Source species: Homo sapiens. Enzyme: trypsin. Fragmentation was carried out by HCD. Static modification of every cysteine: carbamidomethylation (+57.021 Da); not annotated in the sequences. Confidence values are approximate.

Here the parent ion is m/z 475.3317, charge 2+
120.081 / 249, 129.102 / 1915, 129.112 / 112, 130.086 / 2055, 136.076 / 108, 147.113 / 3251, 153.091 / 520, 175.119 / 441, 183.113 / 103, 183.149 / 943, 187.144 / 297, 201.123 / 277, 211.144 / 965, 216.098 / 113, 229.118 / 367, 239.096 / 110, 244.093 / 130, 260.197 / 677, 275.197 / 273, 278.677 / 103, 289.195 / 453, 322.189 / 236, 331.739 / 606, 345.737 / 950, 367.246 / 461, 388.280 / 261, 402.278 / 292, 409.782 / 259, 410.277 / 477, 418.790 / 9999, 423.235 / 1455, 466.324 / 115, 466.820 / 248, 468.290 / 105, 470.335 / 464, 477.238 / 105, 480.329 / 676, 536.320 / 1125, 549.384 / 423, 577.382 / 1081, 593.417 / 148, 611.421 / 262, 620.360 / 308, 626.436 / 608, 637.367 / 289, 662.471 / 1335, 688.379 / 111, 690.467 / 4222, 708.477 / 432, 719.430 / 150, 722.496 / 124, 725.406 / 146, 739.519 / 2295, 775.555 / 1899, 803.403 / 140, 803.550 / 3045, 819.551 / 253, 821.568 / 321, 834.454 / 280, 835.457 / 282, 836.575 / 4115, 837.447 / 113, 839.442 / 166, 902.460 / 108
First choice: LPLRPLIK (very high)
PTMs: none
Mass error: +0.4 ppm
Cleavages seen: 7 of 7
Residues the ladder does not order: none
Assigned peaks: 147.113 -> y1 | 260.197 -> y2 | 470.335 -> y4 | 626.436 -> y5 | 739.519 -> y6 | 836.575 -> y7 | 418.790 -> y7(2+) | 211.144 -> b2 | 480.329 -> b4 | 577.382 -> b5 | 289.195 -> b5(2+) | 690.467 -> b6 | 345.737 -> b6(2+) | 803.550 -> b7 | 402.278 -> b7(2+) | 129.102 -> y1-H2O | 130.086 -> y1-NH3 | 722.496 -> y6-NH3 | 819.551 -> y7-NH3 | 410.277 -> y7-NH3(2+) | 183.149 -> a2 | 549.384 -> a5 | 662.471 -> a6 | 775.555 -> a7 | 466.324 -> prec-H2O(2+) | 466.820 -> prec-NH3(2+) | 367.246 -> int(PLR)